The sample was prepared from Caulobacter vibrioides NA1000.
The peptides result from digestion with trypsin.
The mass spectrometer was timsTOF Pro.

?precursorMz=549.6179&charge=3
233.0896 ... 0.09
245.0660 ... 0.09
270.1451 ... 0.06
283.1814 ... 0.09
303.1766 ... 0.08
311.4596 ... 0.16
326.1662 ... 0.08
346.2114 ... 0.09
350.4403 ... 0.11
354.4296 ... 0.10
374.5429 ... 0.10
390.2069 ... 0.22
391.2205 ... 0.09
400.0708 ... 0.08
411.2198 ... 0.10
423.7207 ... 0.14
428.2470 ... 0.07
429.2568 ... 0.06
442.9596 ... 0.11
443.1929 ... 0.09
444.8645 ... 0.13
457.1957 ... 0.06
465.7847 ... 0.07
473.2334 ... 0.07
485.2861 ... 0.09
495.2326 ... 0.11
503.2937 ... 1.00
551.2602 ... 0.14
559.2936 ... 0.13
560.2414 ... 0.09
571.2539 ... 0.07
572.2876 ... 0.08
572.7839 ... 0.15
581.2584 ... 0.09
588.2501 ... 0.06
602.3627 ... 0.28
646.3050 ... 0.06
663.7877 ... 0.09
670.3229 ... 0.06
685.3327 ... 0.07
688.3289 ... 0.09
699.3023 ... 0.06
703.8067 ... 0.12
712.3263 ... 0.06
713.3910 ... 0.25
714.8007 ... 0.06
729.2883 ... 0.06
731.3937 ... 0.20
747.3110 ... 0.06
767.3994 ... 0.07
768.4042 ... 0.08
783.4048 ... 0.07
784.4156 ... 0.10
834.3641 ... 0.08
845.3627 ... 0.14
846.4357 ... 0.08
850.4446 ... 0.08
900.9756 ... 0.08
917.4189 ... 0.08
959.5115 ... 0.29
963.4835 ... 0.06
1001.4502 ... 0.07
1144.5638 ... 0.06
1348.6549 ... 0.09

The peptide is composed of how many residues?
It has 15 residues.

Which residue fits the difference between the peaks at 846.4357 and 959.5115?
The gap equals 113.0758 and corresponds to leucine or isoleucine (L/I), which has a residue mass of 113.0841.

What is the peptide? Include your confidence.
{"TVVGAMELDEVLSQR": "99%"}

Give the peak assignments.
303.1766 [y2+ +QR], 390.2069 [y3+ +S], 503.2937 [y4+ +L], 602.3627 [y5+ +V], 731.3937 [y6+ +E], 846.4357 [y7+ +D], 423.7207 [y7++], 959.5115 [y8+ +L], 428.2470 [b5+], 559.2936 [b6+ +M], 688.3289 [b7+ +E], 1144.5638 [b11+], 485.2861 [y4-H2O+], 713.3910 [y6-H2O+], 670.3229 [b7-H2O+], 783.4048 [b8-H2O+]

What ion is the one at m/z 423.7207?
m/z 423.7207 is due to y7++, that is, the last 7 residues (DEVLSQR), charge 2+.